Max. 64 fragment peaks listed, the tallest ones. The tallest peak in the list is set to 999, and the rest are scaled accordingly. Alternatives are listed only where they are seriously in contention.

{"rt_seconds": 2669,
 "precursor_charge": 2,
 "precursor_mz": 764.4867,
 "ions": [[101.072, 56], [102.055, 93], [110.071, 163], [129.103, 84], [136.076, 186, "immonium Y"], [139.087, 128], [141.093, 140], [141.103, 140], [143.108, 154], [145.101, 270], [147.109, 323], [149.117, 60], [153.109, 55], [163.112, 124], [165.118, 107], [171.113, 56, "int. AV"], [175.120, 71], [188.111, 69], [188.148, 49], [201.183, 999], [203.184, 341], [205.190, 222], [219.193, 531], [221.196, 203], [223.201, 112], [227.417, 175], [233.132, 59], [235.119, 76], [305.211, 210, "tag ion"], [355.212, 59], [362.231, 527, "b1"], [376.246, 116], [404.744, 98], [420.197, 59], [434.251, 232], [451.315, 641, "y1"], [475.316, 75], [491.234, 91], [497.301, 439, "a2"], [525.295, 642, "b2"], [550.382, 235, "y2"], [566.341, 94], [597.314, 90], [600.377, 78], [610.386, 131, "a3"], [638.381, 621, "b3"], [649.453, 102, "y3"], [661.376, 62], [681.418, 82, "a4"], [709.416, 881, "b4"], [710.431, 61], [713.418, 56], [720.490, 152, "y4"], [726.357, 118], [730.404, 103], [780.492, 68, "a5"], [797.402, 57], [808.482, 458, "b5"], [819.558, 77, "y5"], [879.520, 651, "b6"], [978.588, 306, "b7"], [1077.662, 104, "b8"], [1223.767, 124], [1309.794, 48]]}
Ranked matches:
  [iTRAQ8plex]-GYLAVAVVK[iTRAQ8plex] | 0.99
Formula: C58[13C]14H122N16[15N]2O17
Matched intensity: 51%

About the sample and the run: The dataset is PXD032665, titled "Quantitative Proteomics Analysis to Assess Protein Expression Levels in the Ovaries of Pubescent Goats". The origin of the sample is Capra hircus. Sample details: strain: Anhui white goat; material: ovary; itraq mix: prepubertal and pubertal ovaries. Proteins were proteolysed with trypsin. Recorded on Q Exactive HF.